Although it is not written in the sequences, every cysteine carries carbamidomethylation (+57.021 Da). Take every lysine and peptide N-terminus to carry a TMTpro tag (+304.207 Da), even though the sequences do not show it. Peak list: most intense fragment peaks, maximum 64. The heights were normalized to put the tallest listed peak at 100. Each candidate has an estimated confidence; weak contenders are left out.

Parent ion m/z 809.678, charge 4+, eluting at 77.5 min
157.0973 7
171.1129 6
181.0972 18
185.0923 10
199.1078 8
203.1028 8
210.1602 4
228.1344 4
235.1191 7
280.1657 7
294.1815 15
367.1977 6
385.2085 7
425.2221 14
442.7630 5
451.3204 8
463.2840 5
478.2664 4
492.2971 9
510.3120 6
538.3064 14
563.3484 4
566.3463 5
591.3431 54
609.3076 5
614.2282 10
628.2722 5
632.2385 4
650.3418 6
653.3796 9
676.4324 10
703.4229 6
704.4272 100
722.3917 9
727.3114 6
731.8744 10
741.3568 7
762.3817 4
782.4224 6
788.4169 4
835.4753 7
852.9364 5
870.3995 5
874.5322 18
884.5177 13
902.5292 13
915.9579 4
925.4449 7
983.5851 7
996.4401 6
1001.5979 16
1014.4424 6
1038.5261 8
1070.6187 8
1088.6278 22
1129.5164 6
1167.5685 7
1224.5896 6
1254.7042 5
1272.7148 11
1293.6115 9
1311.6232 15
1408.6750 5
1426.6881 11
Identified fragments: 203.1028 = y2; 1129.5164 = y10; 1426.6881 = y13; 463.2840 = b2; 591.3431 = b3; 704.4272 = b4; 902.5292 = b6; 1001.5979 = b7; 1088.6278 = b8; 1272.7148 = b10; 185.0923 = y2-H2O; 1311.6232 = y12-H2O; 1408.6750 = y13-H2O; 884.5177 = b6-H2O; 983.5851 = b7-H2O; 1070.6187 = b8-H2O; 1254.7042 = b10-H2O; 563.3484 = a3; 676.4324 = a4; 874.5322 = a6; 171.1129 = int(PT-CO); 181.0972 = int(PT-H2O); 199.1078 = int(PT); 235.1191 = int(PH); 294.1815 = int(PPV); 385.2085 = int(PTVS); 425.2221 = int(PPVM); 478.2664 = int(PSPPV); 538.3064 = int(PPVMI); 609.3076 = int(PSPPVM); 628.2722 = int(PHTEY); 741.3568 = int(PHTEYI)
Peptide call: GTQLPTVSPSPPVMIPTVPHTEYIEGSP (prob. 0.90)
PTMs: only the fixed ones; Share of listed intensity explained: 69%; Backbone bonds with an ion: 10 of 27; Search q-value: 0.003; From protein: Microtubule-associated protein 6 (Map6, Q7TSJ2); Protein positions: 879-906; Taxon: Mus musculus; Residues whose order the peaks leave open: G1-T2, P5-T6, P9-S10, P11-I15, P16-V18, P19-G26, S27-P28

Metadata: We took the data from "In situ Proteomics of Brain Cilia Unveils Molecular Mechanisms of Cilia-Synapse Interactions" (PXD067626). Sample source (organism): Mus musculus. The proteins were cleaved with trypsin. For these spectra the fragmentation method was HCD.